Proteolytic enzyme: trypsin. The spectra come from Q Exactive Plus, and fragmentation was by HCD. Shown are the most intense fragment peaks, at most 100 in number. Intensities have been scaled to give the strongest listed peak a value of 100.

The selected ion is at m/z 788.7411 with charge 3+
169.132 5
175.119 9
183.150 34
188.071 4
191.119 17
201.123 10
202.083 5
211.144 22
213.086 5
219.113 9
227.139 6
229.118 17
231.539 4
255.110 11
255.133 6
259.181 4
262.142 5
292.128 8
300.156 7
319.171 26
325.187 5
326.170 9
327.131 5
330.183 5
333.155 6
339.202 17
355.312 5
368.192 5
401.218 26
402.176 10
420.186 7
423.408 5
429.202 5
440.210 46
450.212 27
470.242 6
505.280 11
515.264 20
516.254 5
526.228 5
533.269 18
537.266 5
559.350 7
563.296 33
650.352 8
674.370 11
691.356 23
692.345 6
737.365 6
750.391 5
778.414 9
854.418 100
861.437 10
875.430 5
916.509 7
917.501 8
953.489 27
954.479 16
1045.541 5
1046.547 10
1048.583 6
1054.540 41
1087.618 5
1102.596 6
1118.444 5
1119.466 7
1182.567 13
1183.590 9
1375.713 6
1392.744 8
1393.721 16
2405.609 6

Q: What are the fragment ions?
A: y1 at 175.119, internal-LP-CO at 183.150, a2 at 191.119, internal-SL at 201.123, internal-NS at 202.083, internal-LP at 211.144, internal-DP at 213.086, b2 at 219.113, internal-YQ at 292.128, y3 at 319.171, internal-PIN at 325.187, internal-DPL at 326.170, internal-NDP at 327.131, b3 at 333.155, internal-PLQ at 339.202, b4-H2O at 402.176, b4 at 420.186, internal-PIND at 440.210, y4 at 450.212, a5 at 505.280, b5-H2O at 515.264, b5 at 533.269, internal-PINDP at 537.266, y5 at 563.296, internal-PINDPL at 650.352, y6 at 691.356, y7 at 854.418, y8 at 953.489, b9-H2O at 954.479, y9 at 1054.540, y12-NH3 at 1375.713, y12 at 1392.744, b13-H2O at 1393.721

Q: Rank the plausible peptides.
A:
1) FANSLPINDPLQTVYQLMSGR	confident, 99%

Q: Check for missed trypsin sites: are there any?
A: There are none.

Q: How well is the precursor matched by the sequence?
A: Theory gives m/z 788.7387; the error is then +3.0 ppm.